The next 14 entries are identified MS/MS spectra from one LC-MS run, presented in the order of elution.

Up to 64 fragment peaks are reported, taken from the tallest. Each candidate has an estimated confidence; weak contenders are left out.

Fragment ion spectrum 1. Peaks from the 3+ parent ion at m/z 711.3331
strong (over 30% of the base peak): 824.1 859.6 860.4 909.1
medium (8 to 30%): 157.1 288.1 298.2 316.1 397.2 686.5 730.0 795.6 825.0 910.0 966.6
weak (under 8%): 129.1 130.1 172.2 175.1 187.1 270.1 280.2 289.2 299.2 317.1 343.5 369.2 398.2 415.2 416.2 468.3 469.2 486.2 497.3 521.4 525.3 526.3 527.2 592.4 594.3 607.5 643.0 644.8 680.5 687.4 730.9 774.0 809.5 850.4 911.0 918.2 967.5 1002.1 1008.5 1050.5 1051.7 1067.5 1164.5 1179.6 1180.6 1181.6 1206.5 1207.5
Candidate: KPVSASGKEMDWAQMACHR
Posterior probability: 90%
Protein match: Nonsense-mediated mRNA decay factor SMG5 (SMG5, Q9UPR3) | Protein positions: 155-173
Peaks accounted for: {"y1-18 or y2^2": 157.1, "y1": 175.1, "y3-18": 397.2, "y3": 415.2, "y3 iso1": 416.2, "y4-18": 468.3, "y4-18 iso1": 469.2, "y4": 486.2, "b15^2": 824.1, "b16-18^2": 850.4, "b16^2": 859.6}

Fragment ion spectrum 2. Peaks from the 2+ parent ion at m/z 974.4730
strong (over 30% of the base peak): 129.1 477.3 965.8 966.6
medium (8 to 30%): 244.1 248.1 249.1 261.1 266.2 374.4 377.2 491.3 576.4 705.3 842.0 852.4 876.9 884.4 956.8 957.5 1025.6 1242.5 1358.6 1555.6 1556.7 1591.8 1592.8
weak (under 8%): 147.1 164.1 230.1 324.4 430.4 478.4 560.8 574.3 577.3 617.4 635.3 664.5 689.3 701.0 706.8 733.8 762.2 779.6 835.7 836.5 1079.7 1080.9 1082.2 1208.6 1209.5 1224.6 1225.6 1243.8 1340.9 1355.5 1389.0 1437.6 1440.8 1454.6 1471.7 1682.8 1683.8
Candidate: QHQNTMEDKFIVCLNK
Posterior probability: 90%
Protein match: DNA-dependent protein kinase catalytic subunit (PRKDC, P78527) | Protein positions: 2351-2366
Peaks accounted for: {"y1-18": 129.1, "y1": 147.1, "b2-18": 248.1, "b2-17": 249.1, "y2": 261.1, "b2": 266.2, "y3": 374.4, "b3-17": 377.2, "y4": 477.3, "y4 iso1": 478.4, "b4-17": 491.3, "y5": 576.4, "y5 iso1": 577.3, "y6": 689.3, "y7": 836.5, "y14^2": 842.0, "b7-17": 852.4, "precursor-18^2": 965.8, "y9": 1079.7, "y10": 1208.6, "y10 iso1": 1209.5, "b11-17": 1355.5, "y12": 1440.8, "b12": 1471.7, "b13-18": 1556.7, "y14": 1682.8, "y14 iso1": 1683.8}

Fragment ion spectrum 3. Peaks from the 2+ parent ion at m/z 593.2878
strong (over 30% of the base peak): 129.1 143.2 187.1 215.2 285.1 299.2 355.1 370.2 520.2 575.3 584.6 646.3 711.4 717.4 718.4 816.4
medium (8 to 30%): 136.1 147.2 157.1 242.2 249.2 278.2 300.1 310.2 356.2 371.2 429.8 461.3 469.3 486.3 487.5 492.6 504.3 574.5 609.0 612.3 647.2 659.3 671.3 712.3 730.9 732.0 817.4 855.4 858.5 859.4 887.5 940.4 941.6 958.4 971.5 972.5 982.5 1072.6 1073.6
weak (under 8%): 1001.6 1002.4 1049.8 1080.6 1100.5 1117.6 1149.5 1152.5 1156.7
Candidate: [+42.0106]-AAGGAVAAAPECR
Posterior probability: 90%
Protein match: Muskelin (MKLN1, Q9UL63) | Protein positions: 2-14
Peaks accounted for: {"a2 or y1-18": 157.1, "b3": 242.2, "y2": 278.2, "b4": 299.2, "b5": 370.2, "b5 iso1": 371.2, "b6": 469.3, "y4-18": 486.3, "y4": 504.3, "y5": 575.3, "precursor-18^2": 584.6, "y6": 646.3, "y6 iso1": 647.2, "y7": 717.4, "y7 iso1": 718.4, "y8": 816.4, "y8 iso1": 817.4, "y9": 887.5, "y11": 1001.6, "y12": 1072.6}

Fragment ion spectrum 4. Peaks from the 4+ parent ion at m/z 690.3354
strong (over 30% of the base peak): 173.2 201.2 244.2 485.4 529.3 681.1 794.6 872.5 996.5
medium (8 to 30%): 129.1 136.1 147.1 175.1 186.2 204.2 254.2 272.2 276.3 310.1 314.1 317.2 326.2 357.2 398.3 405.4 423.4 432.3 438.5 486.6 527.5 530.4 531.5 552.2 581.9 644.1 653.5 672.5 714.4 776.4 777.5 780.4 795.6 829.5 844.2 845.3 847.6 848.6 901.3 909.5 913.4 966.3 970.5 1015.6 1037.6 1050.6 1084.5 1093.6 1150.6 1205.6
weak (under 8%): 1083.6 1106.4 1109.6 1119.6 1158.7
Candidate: SIAACHNVGLLAHDGQVNEDGQPDLGK
Posterior probability: 90%
Protein match: Cytochrome c oxidase assembly factor 7 (COA7, Q96BR5) | Protein positions: 107-133
Peaks accounted for: {"y1-18": 129.1, "y1": 147.1, "a2": 173.2, "y2-18": 186.2, "b2": 201.2, "y2": 204.2, "a3": 244.2, "b3-18": 254.2, "b3": 272.2, "y3": 317.2, "y4": 432.3, "y5": 529.3, "y5 iso1": 530.4, "y7": 714.4, "b16^2": 794.6, "y8": 829.5, "b17^2": 844.2, "b18^2": 901.3, "b22-18^2": 1106.4, "b12": 1150.6}

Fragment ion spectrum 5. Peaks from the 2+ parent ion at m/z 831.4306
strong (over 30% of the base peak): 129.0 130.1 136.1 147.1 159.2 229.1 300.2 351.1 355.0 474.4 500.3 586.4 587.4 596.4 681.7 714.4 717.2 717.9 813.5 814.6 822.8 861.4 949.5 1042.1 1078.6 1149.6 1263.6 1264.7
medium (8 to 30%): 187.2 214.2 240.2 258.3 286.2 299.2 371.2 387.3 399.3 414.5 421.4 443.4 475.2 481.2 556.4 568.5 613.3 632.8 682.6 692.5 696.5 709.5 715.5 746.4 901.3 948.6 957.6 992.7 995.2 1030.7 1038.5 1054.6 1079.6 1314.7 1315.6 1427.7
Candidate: IDAVNAETIREVCTK
Posterior probability: 90%
Protein match: Mitochondrial-processing peptidase subunit beta (PMPCB, O75439) | Protein positions: 442-456
Peaks accounted for: {"y1": 147.1, "b2": 229.1, "b3": 300.2, "y3": 351.1, "a4": 371.2, "b4": 399.3, "a6": 556.4, "y11^2": 632.8, "y12^2": 681.7, "precursor-18^2": 822.8, "y8": 949.5, "y9": 1078.6, "y9 iso1": 1079.6, "y10": 1149.6, "y11": 1263.6, "y11 iso1": 1264.7}

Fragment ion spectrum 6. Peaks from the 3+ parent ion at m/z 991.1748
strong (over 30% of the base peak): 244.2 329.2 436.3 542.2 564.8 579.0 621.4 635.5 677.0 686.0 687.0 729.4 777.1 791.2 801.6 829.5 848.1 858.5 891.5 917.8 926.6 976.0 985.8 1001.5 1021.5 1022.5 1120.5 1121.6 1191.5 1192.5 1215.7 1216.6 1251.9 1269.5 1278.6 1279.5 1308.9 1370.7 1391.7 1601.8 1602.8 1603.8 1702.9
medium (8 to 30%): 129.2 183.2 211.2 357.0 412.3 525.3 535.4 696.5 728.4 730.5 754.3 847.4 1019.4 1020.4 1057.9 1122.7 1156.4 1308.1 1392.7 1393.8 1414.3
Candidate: GADINAPDKHHITPLLSAVYEGHVSCVK
Posterior probability: 90%
Protein match: Myotrophin (MTPN, P58546) | Protein positions: 58-85
Peaks accounted for: {"b2 or y1-18": 129.2, "b3": 244.2, "b4": 357.0, "y4": 436.3, "b6-17": 525.3, "y5": 535.4, "b6": 542.2, "b11^2": 579.0, "b12^2": 635.5, "b13^2": 686.0, "y13^2": 696.5, "y7": 729.4, "b8": 754.3, "b15^2": 791.2, "y15^2": 801.6, "b16^2": 847.4, "y8": 858.5, "b17^2": 891.5, "b18^2": 926.6, "b19^2": 976.0, "b10-18": 1001.5, "b10": 1019.4, "y9": 1021.5, "y9 iso1": 1022.5, "b20^2": 1057.9, "y10": 1120.5, "y10 iso1": 1121.6, "y11": 1191.5, "y22^2": 1215.7, "b12": 1269.5, "y12": 1278.6, "y12 iso1": 1279.5, "y24^2": 1308.1, "b13": 1370.7, "y13": 1391.7, "y13 iso1": 1392.7, "y15": 1601.8, "y16": 1702.9}

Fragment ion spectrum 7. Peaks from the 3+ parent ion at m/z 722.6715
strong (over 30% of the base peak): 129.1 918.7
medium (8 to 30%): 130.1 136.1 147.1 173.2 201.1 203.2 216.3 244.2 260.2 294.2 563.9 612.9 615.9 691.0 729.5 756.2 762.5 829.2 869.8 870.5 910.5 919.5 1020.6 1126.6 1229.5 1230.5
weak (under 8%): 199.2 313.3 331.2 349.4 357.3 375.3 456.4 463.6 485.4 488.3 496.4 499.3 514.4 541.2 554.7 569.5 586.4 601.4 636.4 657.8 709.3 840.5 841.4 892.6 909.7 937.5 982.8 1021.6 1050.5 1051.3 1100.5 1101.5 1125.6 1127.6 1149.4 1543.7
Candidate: DSKPPGNLKECSPWMSDFK
Posterior probability: 90%
Protein match: DNA-dependent protein kinase catalytic subunit (PRKDC, P78527) | Protein positions: 3673-3691
Peaks accounted for: {"y1-18": 129.1, "y1": 147.1, "b2": 203.2, "y2": 294.2, "b3": 331.2, "y4": 496.4, "y8^2": 499.3, "y16^3": 612.9, "y15^2": 869.8, "y7": 910.5, "y16^2": 918.7, "y9": 1100.5, "y9 iso1": 1101.5, "y10": 1229.5, "y10 iso1": 1230.5}

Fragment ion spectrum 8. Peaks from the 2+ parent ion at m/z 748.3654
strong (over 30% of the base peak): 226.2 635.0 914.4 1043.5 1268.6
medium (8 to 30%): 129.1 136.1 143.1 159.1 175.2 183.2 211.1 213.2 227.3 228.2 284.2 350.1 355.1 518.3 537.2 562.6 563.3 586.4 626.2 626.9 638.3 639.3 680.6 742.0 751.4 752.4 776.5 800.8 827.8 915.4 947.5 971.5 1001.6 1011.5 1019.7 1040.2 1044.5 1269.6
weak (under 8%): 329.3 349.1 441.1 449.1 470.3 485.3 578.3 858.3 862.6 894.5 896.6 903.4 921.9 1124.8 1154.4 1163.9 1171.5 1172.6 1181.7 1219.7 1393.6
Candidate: LNPQEYLTSTACR
Posterior probability: 90%
Peaks accounted for: {"imm Y": 136.1, "y1": 175.2, "b2-17": 211.1, "b2": 228.2, "y3": 349.1, "y5": 537.2, "y10^2": 586.4, "y11^2": 635.0, "y6": 638.3, "y6 iso1": 639.3, "y7": 751.4, "y7 iso1": 752.4, "y8": 914.4, "y8 iso1": 915.4, "y9": 1043.5, "y9 iso1": 1044.5, "y10-17": 1154.4, "y10": 1171.5, "y11": 1268.6, "y11 iso1": 1269.6}

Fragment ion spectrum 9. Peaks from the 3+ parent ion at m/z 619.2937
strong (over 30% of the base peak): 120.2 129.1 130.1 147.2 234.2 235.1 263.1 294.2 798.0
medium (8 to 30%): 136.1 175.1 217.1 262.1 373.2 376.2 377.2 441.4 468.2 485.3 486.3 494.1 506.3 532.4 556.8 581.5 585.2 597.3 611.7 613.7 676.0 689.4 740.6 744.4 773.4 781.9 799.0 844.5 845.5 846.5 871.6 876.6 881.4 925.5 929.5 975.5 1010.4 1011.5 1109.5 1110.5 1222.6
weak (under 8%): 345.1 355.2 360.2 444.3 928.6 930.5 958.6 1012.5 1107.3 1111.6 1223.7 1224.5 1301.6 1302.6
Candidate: NFDEKLVEHFCAEFK
Posterior probability: 90%
Protein match: Heat shock protein 105 kDa (HSPH1, Q92598) | Protein positions: 235-249
Peaks accounted for: {"imm F": 120.2, "y1-18": 129.1, "y1": 147.2, "a2": 234.2, "b2": 262.1, "y2": 294.2, "b3-17": 360.2, "b3": 377.2, "y7^2": 441.4, "y12^3 or y4": 494.1, "b4": 506.3, "y13^3": 532.4, "b9^2": 556.8, "y14^3": 581.5, "y5": 597.3, "y10^2": 611.7, "precursor-18^3": 613.7, "y11^2": 676.0, "y12^2": 740.6, "y6": 744.4, "b13^2": 781.9, "y13^2": 798.0, "y14^2": 871.6, "y7": 881.4, "b8-17": 958.6, "b8": 975.5, "y8": 1010.4, "y8 iso1": 1011.5, "y9": 1109.5, "y9 iso1": 1110.5, "y10": 1222.6, "y10 iso1": 1223.7}

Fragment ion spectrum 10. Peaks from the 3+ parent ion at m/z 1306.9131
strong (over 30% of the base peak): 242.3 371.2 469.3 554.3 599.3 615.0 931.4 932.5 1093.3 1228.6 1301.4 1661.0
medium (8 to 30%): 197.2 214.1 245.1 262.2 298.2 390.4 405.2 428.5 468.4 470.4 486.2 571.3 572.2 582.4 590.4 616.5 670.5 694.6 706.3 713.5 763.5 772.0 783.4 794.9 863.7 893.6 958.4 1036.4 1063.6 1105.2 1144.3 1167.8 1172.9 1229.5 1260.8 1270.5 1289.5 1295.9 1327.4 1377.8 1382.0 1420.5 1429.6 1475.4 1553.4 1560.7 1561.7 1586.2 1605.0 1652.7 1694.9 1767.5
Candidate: QLEDILSTYCVDNNQGGPGEDGAQGEPAEPEDAEKSR
Posterior probability: 90%
Protein match: Alpha-taxilin (TXLNA, P40222) | Protein positions: 78-114
Peaks accounted for: {"a2": 214.1, "b2": 242.3, "y2-17": 245.1, "y2": 262.2, "b3": 371.2, "y3": 390.4, "b4-17": 469.3, "b4-17 iso1": 470.4, "b4": 486.2, "y5": 590.4, "b5": 599.3, "y11^2": 615.0, "y14^2": 772.0, "y17^2": 893.6, "y8": 931.4, "y8 iso1": 932.5, "y18^2": 958.4, "y21^2 or b9": 1063.6, "y11": 1228.6, "y11 iso1": 1229.5, "y25^2": 1270.5, "y26^2": 1327.4, "y30^2": 1560.7, "y32^2": 1661.0}

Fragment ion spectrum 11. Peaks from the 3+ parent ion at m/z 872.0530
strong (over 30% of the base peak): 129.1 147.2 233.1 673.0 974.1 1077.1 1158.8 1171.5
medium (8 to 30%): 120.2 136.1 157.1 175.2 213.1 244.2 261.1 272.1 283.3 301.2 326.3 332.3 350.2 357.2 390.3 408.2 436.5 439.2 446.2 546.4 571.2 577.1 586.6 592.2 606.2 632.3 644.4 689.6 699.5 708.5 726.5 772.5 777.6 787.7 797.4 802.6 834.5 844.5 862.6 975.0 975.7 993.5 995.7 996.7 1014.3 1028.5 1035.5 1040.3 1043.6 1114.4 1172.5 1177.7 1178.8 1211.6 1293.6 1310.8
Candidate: LFEFMHETHDGVQDMACDTFIK
Posterior probability: 90%
Protein match: Exportin-1 (XPO1, O14980) | Protein positions: 569-590
Peaks accounted for: {"imm F": 120.2, "y1-18": 129.1, "y1": 147.2, "a2": 233.1, "b2": 261.1, "b3 or y3-17": 390.3, "b10^2": 644.4, "b11^2": 673.0, "y6": 726.5, "y7": 797.4, "y17^2": 974.1, "b17^2": 996.7, "b8": 1035.5, "y9": 1043.6, "y10": 1171.5, "y20^2": 1177.7}

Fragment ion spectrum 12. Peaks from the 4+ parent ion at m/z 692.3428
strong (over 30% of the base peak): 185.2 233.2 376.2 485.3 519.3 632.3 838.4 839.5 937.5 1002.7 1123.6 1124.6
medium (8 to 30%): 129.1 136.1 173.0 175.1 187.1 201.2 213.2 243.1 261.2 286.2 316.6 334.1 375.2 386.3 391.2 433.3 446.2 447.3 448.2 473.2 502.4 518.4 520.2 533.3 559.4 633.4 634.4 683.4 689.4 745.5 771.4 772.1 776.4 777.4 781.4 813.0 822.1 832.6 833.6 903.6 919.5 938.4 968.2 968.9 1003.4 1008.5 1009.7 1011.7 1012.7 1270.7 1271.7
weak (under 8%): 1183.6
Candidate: VLSFTHPTSFHSAETYESLLQCLR
Posterior probability: 90%
Protein match: Sister chromatid cohesion protein PDS5 homolog A (PDS5A, Q29RF7) | Protein positions: 665-688
Peaks accounted for: {"imm Y": 136.1, "y1": 175.1, "a2": 185.2, "b2": 213.2, "y3": 391.2, "b4": 447.3, "b4 iso1": 448.2, "y4": 519.3, "y4 iso1": 520.2, "b10^2": 559.4, "y5": 632.3, "y5 iso1": 633.4, "y6": 745.5, "b14^2": 771.4, "b15-18^2": 813.0, "b15^2": 822.1, "y7": 832.6, "y7 iso1": 833.6, "b16^2": 903.6, "b17^2": 968.2, "b18-18^2": 1002.7, "b18^2": 1011.7}

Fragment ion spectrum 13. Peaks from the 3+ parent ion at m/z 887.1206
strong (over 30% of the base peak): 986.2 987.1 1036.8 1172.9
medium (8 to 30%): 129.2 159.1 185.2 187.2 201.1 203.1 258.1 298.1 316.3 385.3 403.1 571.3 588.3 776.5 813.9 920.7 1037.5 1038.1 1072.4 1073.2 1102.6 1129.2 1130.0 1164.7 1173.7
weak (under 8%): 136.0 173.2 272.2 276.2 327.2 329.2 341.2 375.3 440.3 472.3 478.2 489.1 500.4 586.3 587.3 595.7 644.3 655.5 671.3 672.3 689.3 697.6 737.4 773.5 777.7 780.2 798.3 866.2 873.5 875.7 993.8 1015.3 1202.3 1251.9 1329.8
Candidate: DSLSNATPCAVLRPSGAVVTLECVEK
Posterior probability: 90%
Protein match: Nitric oxide synthase-interacting protein (NOSIP, Q9Y314) | Protein positions: 228-253
Peaks accounted for: {"y1-18": 129.2, "b2-18": 185.2, "b2": 203.1, "y2-18": 258.1, "y2": 276.2, "b3-18": 298.1, "b3": 316.3, "y3": 375.3, "b4-18": 385.3, "b4": 403.1, "y4": 478.2, "b5-17": 500.4, "b6-17": 571.3, "b6": 588.3, "b7-18": 671.3, "b7-17": 672.3, "b7": 689.3, "b16-18^2 or y23-18^3": 776.5, "y8": 920.7, "y19^2": 986.2, "y20^2": 1036.8, "y21^2": 1072.4, "y22^2": 1129.2, "y23^2": 1172.9}

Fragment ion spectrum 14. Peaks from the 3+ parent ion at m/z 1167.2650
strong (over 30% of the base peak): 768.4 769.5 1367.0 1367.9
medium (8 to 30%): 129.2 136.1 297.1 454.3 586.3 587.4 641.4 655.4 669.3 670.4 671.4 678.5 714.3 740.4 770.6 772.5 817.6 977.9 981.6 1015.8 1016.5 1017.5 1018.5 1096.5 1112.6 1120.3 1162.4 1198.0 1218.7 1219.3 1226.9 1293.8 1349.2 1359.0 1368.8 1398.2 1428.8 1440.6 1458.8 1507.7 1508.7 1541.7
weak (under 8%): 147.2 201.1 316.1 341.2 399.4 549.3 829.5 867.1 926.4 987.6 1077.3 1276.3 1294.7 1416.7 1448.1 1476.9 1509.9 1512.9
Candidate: ISSLMHVPPSLFTEPNEISQYLPIKEAVCEK
Posterior probability: 90%
Protein match: TIP41-like protein (TIPRL, O75663) | Protein positions: 221-251
Peaks accounted for: {"y1-18": 129.2, "imm Y": 136.1, "y1": 147.2, "b2": 201.1, "y5": 549.3, "b12^2": 655.4, "b6": 669.3, "a7": 740.4, "b7": 768.4, "y9": 1016.5, "y9 iso1": 1017.5, "y19^2": 1096.5, "y10-17": 1112.6, "y24^2": 1367.0, "y13": 1507.7, "y13 iso1": 1508.7}

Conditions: The sample was prepared from Homo sapiens. The sample: strain: HEK; material: cell lysate; extract: GFP-Trap immunoprecipitation, on-bead trypsin/LysC digest; time: 2 days after transfection. Protein cleavage by trypsin. Data were collected with HCD fragmentation on Orbitrap Fusion. The fragment scans are low resolution (about ±0.5 m/z).